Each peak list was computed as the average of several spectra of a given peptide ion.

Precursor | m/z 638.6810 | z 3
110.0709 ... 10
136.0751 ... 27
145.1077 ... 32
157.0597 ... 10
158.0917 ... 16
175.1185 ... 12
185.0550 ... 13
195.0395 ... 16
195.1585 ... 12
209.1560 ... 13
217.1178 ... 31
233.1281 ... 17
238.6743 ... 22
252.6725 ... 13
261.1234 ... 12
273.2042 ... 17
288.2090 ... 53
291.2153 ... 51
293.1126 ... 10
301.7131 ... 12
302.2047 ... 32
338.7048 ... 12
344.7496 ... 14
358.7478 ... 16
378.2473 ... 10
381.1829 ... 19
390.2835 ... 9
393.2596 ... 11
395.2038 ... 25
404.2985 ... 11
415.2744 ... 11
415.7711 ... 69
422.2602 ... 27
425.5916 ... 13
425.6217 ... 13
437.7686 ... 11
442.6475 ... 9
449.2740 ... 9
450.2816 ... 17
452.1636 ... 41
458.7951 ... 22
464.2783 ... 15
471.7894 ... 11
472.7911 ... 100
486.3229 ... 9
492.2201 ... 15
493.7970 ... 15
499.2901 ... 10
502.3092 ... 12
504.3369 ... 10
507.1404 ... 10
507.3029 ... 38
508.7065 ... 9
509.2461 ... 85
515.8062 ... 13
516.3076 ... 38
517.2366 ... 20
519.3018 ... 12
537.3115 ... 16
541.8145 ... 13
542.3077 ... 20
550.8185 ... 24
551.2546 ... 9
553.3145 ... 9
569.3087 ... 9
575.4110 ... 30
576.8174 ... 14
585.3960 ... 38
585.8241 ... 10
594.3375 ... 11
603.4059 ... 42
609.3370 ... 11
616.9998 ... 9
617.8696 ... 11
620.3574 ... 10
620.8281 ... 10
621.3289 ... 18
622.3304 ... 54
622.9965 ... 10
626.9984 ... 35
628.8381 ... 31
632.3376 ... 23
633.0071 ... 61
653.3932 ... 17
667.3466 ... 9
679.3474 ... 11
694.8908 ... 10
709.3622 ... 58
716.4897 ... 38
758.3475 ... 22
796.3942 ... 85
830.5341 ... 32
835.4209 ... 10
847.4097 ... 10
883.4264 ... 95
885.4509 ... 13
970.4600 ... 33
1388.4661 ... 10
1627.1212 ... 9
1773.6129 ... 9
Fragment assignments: Y immonium (136.08), tag ion (145.11), y1-NH3 (158.09), y1 (175.12), b1++ (209.16), b2++ (252.67), b3++ (302.20), b4++ (358.75), y3 (395.20), b5++ (415.77), b6-NH3++ (464.28), b6++ (472.79), b2-H2O (486.32), y4-NH3 (492.22), b2 (504.34), b7-H2O++ (507.30), y4 (509.25), b7++ (516.31), b8-H2O++ (550.82), a3 (575.41), b3-H2O (585.40), b9-H2O++ (594.34), b3 (603.41), y5 (622.33), p-NH3+++ (633.01), b11-NH3++ (694.89), y6 (709.36), b4 (716.49), y7 (796.39), b5 (830.53), y8 (883.43), y9 (970.46)
Peptide call: (itraq4)-K(itraq4)SVINNSSSSINYGR
Estimated confidence: very high
Elemental formula: C75[13C]6H136N24[15N]2O27 | Share of listed intensity explained: 53% | Cleavages seen: 13 of 14 | Order taken from the database: Y13-G14

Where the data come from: The sample derives from Plasmodium falciparum. Fragmented by HCD.